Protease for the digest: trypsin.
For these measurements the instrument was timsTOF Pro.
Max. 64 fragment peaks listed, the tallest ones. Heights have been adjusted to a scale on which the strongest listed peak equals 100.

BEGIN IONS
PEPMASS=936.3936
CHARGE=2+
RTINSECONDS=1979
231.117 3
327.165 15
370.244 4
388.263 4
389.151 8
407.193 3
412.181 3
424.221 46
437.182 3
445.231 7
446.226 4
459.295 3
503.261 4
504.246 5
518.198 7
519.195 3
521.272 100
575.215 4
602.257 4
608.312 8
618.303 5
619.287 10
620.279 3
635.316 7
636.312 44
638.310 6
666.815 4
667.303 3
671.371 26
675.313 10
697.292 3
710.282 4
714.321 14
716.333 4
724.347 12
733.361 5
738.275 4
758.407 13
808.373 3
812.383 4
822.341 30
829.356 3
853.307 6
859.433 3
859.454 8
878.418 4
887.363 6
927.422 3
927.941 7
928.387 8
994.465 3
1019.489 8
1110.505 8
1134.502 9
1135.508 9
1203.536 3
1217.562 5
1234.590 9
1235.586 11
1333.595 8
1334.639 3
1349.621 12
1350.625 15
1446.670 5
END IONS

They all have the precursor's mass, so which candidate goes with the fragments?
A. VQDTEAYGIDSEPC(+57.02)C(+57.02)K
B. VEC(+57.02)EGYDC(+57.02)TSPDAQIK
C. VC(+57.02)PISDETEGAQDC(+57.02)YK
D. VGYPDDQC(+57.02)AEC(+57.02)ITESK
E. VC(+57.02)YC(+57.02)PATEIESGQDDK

B
A count of matched b and y ions gives 0 for A, 13 for B, 0 for C, 0 for D and 0 for E.

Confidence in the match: 99%
Peak assignments: 388.26 y3 | 459.30 y4 | 671.37 y6 | 758.41 y7 | 859.45 y8 | 1019.49 y9 | 1134.50 y10 | 822.34 y14^2 | 389.15 b3 | 518.20 b4 | 575.22 b5 | 738.28 b6 | 853.31 b7 | 370.24 y3-H2O | 710.28 a6 | 1135.51 y10+i